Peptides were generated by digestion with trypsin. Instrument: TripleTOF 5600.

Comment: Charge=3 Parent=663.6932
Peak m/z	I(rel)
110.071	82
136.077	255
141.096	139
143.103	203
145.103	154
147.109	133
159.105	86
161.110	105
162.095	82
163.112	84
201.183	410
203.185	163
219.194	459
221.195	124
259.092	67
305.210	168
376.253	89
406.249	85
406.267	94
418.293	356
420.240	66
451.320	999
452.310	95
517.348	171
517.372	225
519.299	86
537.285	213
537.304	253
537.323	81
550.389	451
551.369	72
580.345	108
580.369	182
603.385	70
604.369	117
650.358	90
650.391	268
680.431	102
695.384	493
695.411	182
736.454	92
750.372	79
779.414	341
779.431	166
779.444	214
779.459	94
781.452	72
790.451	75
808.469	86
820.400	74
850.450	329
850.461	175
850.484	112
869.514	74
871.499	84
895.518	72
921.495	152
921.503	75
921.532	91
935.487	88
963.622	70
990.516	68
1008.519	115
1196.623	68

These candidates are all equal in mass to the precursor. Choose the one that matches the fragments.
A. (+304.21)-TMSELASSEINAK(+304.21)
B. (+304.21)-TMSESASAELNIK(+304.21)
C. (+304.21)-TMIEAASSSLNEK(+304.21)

Pick C, (+304.21)-TMIEAASSSLNEK(+304.21). For the b and y ions, the match counts are 3 for A, 3 for B and 9 for C.

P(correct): 90%
Assigned peaks: {"b1": 406.267, "y1": 451.320, "b2-H2O": 519.299, "b2": 537.304, "y2": 580.369, "b3": 650.391, "b4": 779.431, "y4-NH3": 790.451, "b5": 850.461, "b6": 921.503, "b7-H2O": 990.516, "b7": 1008.519}